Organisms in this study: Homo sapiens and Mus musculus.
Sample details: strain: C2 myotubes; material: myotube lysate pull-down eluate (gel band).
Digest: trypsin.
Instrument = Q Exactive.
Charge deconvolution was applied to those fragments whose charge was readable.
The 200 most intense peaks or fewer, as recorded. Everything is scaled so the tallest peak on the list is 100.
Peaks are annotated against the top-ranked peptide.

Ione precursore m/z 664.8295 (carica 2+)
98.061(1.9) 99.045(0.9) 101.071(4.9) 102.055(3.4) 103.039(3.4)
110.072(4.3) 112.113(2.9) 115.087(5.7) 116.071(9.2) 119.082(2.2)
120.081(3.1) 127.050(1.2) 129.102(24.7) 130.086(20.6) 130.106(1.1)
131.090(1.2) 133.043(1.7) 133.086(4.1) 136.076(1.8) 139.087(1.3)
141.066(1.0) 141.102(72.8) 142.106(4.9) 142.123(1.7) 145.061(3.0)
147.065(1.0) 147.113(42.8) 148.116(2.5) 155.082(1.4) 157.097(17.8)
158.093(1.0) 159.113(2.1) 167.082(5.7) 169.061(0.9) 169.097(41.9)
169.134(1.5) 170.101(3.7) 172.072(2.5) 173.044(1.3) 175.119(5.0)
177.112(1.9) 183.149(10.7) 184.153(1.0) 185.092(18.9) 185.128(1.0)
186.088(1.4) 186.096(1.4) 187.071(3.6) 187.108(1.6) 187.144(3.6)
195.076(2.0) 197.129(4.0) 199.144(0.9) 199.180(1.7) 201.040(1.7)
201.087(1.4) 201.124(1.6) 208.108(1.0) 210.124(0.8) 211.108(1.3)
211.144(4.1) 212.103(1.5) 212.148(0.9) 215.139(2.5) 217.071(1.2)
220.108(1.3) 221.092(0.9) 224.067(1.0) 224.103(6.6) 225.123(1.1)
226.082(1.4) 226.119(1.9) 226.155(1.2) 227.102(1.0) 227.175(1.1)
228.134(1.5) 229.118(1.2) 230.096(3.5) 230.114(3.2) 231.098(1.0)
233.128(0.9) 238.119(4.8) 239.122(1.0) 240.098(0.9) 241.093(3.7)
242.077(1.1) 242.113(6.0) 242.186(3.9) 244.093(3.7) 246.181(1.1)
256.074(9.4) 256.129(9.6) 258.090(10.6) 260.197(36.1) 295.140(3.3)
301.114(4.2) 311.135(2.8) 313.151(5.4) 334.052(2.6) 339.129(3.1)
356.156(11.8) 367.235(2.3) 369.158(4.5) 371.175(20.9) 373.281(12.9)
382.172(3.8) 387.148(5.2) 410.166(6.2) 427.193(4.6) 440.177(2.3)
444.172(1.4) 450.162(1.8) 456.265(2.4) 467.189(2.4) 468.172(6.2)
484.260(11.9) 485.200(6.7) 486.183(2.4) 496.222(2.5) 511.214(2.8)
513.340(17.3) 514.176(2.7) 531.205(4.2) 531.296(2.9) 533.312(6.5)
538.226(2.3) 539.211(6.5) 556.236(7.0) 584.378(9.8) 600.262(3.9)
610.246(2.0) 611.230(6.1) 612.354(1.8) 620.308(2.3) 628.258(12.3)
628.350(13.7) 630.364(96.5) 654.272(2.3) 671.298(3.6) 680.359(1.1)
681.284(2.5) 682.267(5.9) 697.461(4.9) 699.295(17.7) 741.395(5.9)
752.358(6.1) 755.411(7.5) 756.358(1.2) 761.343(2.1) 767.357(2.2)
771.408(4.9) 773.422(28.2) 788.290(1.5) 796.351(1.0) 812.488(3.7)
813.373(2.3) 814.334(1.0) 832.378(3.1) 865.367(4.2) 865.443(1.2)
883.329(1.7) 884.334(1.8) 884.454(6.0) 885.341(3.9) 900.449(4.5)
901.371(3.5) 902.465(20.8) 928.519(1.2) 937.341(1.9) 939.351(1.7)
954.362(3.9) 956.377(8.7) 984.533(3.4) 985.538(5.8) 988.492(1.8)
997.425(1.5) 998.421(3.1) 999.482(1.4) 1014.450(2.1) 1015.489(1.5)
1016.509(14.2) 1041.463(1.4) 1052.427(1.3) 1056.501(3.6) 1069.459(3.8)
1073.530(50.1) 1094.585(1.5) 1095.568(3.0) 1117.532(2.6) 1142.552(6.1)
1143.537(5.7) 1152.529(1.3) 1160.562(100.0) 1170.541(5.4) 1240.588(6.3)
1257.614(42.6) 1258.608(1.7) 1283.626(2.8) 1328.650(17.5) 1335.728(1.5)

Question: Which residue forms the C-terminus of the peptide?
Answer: K = lysine.

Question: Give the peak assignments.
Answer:
y1 +K 147.113
y2 +L 260.197
y3 +L 373.281
y4 +C[Carbamidomethyl] 533.312
y5 +P 630.364
y6 +E[Methyl] 773.422
y7 +E 902.465
y8 +N 1016.509
y9 +G 1073.530
y10 +S 1160.562
y11 +P 1257.614
b2 +AP 169.097
b3 +S 256.129
b4 +G 313.151
b5 +N 427.193
b6 +E 556.236
b7 +E[Methyl] 699.295
b8 +P 796.351
b9 +C[Carbamidomethyl] 956.377
b10 +L 1069.459
y1-H2O 129.102
y1-NH3 130.086
y2-H2O 242.186
y6-H2O 755.411
y7-H2O 884.454
y8-NH3 999.482
y9-NH3 1056.501
y10-H2O 1142.552
y10-NH3 1143.537
y11-NH3 1240.588
y11-H2O^2+ 620.308
b3-H2O 238.119
b4-H2O 295.140
b5-NH3 410.166
b6-H2O 538.226
b6-NH3 539.211
b7-H2O 681.284
b7-NH3 682.267
b9-NH3 939.351
b10-NH3 1052.427
a2 141.102
a3 228.134
a7 671.298
a10 1041.463
parent 1328.650
internal-SG-H2O 127.050
internal-SG 145.061
internal-PS-CO 157.097
internal-PS-H2O 167.082
internal-GN 172.072
internal-PS 185.092
internal-LL-CO 199.180
internal-PSG-H2O 224.103
internal-NE-H2O 226.082
internal-LL 227.175
internal-PC[Carbamidomethyl]-CO 230.096
internal-PSG 242.113
internal-NE 244.093
internal-PC[Carbamidomethyl] 258.090
internal-GNE 301.114
internal-PSGN 356.156
internal-PC[Carbamidomethyl]L 371.175
internal-NEE[Methyl] 387.148
internal-GNEE[Methyl] 444.172
internal-PC[Carbamidomethyl]LL 484.260
internal-PSGNE 485.200
internal-PSGNEE[Methyl] 628.258
Imm-E 102.055
Imm-C(cam) 133.043
y1-H2O iso1 130.106
y1-NH3 iso1 131.090
a2 iso1 142.106
y1 iso1 148.116
b2 iso1 170.101
internal-PS iso1 186.096
internal-PC[Carbamidomethyl]-CO iso1 231.098
b3-H2O iso1 239.122
y11 iso1 1258.608

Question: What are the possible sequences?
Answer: APSGNEE[Methyl]PC[Carbamidomethyl]LLK
Match confidence: 0.90

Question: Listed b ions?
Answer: b2, b3, b4, b5, b6, b7, b8, b9 and b10.